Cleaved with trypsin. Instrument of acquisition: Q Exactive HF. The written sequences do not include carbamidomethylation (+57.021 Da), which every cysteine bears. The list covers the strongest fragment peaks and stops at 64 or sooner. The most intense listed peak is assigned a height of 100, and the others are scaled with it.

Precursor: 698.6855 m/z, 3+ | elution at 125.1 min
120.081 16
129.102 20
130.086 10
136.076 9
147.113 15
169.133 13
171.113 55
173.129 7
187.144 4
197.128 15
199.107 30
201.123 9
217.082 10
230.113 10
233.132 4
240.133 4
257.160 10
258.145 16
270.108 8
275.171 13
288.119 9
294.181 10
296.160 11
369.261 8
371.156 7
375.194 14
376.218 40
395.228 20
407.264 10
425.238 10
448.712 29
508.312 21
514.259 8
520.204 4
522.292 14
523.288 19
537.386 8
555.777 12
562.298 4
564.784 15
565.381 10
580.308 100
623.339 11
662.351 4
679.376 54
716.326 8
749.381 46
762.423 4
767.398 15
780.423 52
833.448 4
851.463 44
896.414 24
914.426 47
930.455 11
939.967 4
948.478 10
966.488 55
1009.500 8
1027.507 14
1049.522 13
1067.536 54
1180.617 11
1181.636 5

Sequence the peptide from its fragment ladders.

From precursor m/z 698.6855 and charge 3+, the neutral mass comes to 2093.035 Da.

y series, reading in from the C-terminus, initial value water plus a proton (19.018):
y1 147.113: +128.095 = K
y2 275.171: +128.058 = Q
y3 376.218: +101.047 = T
y4 523.288: +147.070 = F
y5 580.308: +57.020 = G
y6 679.376: +99.068 = V
y7 780.423: +101.047 = T
y8 851.463: +71.040 = A
y9 966.488: +115.025 = D
y10 1067.536: +101.048 = T
y11 1180.617: +113.081 = L/I
Last y ion to whole peptide (MH+): 913.42 = residues not identified by this step

b ions: N-terminus first, starting mass one proton (1.007):
b2 199.107: +198.100 = possibly P + T (order not shown)
b3 296.160: +97.053 = P
b4 395.228: +99.068 = V
b5 508.312: +113.084 = L/I
b6 623.339: +115.027 = D
b8 767.398: +144.059 = possibly G + S (order not shown)
b9 914.426: +147.028 = M(+15.99)
b10 1027.507: +113.081 = L/I

Reading, N- to C-terminus: <gap 198.100>PVLD<gap 144.059>M(ox)LTDATVGFTQK (unresolved stretches are given as masses). L stands for leucine or isoleucine, which have the same mass.

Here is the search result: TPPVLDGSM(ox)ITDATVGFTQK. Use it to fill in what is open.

TP weighs 198.100, for the gap of 198.100.
GS weighs 144.053, for the gap of 144.059.
Peptide mass: 2093.035 Da (calculated).

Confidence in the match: 99%
Peak annotations:
ion	m/z
imm(F)	120.08
y1-H2O	129.10
y1-NH3	130.09
y1	147.11
int(PV-CO)	169.13
a2	171.11
int(TV-CO)	173.13
int(PV)	197.13
b2	199.11
int(TV)	201.12
int(TD)	217.08
int(TQ)	230.11
y2-H2O	257.16
y2-NH3	258.15
int(TDA-H2O)	270.11
y2	275.17
int(TDA)	288.12
int(PPV)	294.18
b3	296.16
y3	376.22
b4	395.23
int(PPVL)	407.26
int(PVLD)	425.24
b5	508.31
int(PPVLD)	522.29
y4	523.29
y5-H2O	562.30
y5	580.31
b6	623.34
b7-H2O	662.35
y6	679.38
b8-H2O	749.38
b8	767.40
y7	780.42
y8-H2O	833.45
y8	851.46
b9-H2O	896.41
b9	914.43
y18-NH3++	939.97
y18++	948.48
y9	966.49
b10-H2O	1009.50
b10	1027.51
y10-H2O	1049.52
y10	1067.54
y11	1180.62